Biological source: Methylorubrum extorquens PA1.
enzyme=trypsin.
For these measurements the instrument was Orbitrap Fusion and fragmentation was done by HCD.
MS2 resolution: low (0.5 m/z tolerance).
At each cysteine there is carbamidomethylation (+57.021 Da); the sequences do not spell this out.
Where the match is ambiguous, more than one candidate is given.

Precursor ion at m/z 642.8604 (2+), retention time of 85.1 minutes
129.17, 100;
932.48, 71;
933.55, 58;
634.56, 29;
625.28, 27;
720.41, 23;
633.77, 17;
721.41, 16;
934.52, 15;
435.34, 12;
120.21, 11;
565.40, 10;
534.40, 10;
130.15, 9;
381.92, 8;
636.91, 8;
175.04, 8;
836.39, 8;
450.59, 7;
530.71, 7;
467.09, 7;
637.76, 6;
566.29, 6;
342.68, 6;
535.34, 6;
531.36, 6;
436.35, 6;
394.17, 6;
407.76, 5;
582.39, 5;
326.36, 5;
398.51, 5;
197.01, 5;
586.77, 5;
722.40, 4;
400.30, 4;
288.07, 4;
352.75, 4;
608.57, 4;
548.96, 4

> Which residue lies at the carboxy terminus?
Arginine, i.e. R.

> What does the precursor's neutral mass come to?
Computed: 1283.706 Da. Method: (m/z − 1.00728) × 2.

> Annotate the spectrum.
175.04 → y1
288.07 → y2
435.34 → y3
534.40 → y4
720.41 → y5
932.48 → y7
467.09 → y7(2+)
565.40 → b5
633.77 → precursor-H2O(2+)
120.21 → imm F

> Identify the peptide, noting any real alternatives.
#1 [-17.0265]-QIKPDWVFLR: 0.99

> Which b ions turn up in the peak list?
b5.

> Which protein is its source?
ABC transporter permease (BK022_09145, A0A1S1P1R1), residues 237 to 246; the same sequence is also encoded elsewhere (other genes: 1).

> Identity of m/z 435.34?
The peak at m/z 435.34 is the ion y3, which here means the last 3 residues (FLR), charge 1+.

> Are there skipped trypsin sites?
Missed sites: 0.